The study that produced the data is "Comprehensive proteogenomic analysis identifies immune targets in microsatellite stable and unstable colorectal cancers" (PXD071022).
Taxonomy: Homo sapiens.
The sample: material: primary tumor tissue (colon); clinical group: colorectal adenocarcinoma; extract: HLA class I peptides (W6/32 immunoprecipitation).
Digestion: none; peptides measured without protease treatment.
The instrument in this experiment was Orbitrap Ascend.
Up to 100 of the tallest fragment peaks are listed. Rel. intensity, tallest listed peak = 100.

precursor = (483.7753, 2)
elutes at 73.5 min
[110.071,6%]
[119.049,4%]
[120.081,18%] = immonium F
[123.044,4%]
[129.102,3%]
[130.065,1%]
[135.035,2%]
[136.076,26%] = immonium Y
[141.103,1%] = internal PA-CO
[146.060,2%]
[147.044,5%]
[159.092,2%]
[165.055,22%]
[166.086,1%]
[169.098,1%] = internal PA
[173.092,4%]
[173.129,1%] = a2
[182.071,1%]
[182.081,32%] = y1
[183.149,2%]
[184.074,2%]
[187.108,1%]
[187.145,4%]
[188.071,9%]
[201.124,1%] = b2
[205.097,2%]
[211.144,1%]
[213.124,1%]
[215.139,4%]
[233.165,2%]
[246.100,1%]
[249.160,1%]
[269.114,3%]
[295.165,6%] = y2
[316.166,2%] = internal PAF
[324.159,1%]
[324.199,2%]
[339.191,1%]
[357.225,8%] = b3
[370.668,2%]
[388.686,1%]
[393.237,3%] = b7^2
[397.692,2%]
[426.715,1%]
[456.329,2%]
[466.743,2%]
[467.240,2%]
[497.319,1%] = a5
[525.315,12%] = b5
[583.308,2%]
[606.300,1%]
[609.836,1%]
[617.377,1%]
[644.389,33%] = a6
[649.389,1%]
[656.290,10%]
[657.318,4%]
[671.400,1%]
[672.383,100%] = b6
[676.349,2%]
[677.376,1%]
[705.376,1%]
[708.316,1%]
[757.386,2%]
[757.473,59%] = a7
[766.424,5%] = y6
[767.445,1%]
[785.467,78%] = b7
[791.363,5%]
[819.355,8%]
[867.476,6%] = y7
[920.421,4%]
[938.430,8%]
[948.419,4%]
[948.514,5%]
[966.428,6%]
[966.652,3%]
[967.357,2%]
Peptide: VTRPAFLY (very high, 99%)
Mods: none | Monoisotopic mass: 965.5335 Da | Mass error: +2.7 ppm | Matched intensity: 68% | Backbone bonds with an ion: 6 of 7 | Organism: Homo sapiens | Residues whose order the peaks leave open: P4-A5